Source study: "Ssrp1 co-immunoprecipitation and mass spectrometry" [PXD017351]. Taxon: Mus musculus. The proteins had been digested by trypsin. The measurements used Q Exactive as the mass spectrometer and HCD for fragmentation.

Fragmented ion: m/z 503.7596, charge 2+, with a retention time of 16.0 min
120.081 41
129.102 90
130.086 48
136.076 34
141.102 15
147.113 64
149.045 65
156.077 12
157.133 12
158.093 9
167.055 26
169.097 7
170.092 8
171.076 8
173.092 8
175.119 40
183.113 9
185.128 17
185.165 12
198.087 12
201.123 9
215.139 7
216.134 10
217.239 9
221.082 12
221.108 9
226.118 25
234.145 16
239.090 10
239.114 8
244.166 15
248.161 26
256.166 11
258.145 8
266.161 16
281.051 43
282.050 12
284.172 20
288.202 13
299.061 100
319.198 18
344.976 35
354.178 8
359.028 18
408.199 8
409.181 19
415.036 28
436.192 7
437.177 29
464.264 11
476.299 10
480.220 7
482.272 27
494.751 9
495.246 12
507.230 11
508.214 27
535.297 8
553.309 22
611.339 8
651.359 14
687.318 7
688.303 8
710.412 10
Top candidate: QSTHAPTHK (prob. 0.99)
Modifications: none
Monoisotopic mass: 1005.4992 Da
Error: +5.4 ppm
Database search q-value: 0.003
Protein's organism: Mus musculus
Stretches of unproven order: Q1-H4, P6-T7
Assignments: y1-H2O at 129.102 | y1-NH3 at 130.086 | y1 at 147.113 | b2-H2O at 198.087 | y2-H2O at 266.161 | y2 at 284.172 | b4-H2O at 436.192 | b4-NH3 at 437.177 | y4-H2O at 464.264 | y4 at 482.272 | prec-H2O^2 at 494.751 | prec-NH3^2 at 495.246 | b5-H2O at 507.230 | b5-NH3 at 508.214 | y5-H2O at 535.297 | y5 at 553.309